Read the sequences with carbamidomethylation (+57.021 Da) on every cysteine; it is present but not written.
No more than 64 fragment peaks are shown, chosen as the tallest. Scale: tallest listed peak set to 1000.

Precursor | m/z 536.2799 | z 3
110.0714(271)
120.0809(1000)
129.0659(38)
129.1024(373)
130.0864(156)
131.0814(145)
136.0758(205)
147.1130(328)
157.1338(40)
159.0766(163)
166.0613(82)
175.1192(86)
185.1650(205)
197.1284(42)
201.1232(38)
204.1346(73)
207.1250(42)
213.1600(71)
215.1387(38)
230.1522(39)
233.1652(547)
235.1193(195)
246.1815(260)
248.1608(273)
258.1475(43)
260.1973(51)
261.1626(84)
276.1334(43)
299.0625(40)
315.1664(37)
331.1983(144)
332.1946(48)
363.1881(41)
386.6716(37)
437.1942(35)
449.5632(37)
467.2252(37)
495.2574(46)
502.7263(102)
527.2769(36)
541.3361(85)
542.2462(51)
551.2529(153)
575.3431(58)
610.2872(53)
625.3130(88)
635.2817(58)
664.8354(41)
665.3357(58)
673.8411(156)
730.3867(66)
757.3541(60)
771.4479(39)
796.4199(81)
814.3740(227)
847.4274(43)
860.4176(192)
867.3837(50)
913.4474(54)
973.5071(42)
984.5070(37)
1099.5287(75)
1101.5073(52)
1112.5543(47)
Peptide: FIPHEN(deam)GVHTIDVK
Estimated probability: 90%
Monoisotopic mass: 1605.8151 Da | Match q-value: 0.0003
Peaks accounted for:
110.0714(271) = imm. H
120.0809(1000) = imm. F
129.0659(38) = ?
129.1024(373) = y1-H2O
130.0864(156) = y1-NH3
131.0814(145) = ?
136.0758(205) = ?
147.1130(328) = y1
157.1338(40) = ?
159.0766(163) = ?
166.0613(82) = ?
175.1192(86) = ?
185.1650(205) = ?
197.1284(42) = internal TI-H2O
201.1232(38) = ?
204.1346(73) = ?
207.1250(42) = internal PH-CO
213.1600(71) = ?
215.1387(38) = internal TI
230.1522(39) = ?
233.1652(547) = a2
235.1193(195) = internal PH
246.1815(260) = y2
248.1608(273) = ?
258.1475(43) = ?
260.1973(51) = ?
261.1626(84) = b2
276.1334(43) = ?
299.0625(40) = ?
315.1664(37) = ?
331.1983(144) = ?
332.1946(48) = ?
363.1881(41) = ?
386.6716(37) = ?
437.1942(35) = ?
449.5632(37) = y12³⁺
467.2252(37) = internal HTID
495.2574(46) = ?
502.7263(102) = ?
527.2769(36) = ?
541.3361(85) = ?
542.2462(51) = ?
551.2529(153) = ?
575.3431(58) = y5
610.2872(53) = ?
625.3130(88) = y11²⁺
635.2817(58) = internal PHEN(deam)GV
664.8354(41) = y12-H2O²⁺
665.3357(58) = y12-NH3²⁺
673.8411(156) = y12²⁺
730.3867(66) = y13²⁺
757.3541(60) = ?
771.4479(39) = ?
796.4199(81) = ?
814.3740(227) = ?
847.4274(43) = ?
860.4176(192) = ?
867.3837(50) = ?
913.4474(54) = ?
973.5071(42) = ?
984.5070(37) = ?
1099.5287(75) = ?
1101.5073(52) = ?
1112.5543(47) = y10

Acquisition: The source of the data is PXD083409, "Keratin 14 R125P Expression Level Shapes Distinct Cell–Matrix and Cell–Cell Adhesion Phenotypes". The sample is from Homo sapiens. The sample: material: integrin adhesion complexes from keratinocytes; time: 72 h culture; extract: DTBP-crosslinked integrin adhesion complex isolation, in-gel trypsin digestion. The protein sample was treated with trypsin for digestion. Source instrument: Q Exactive HF.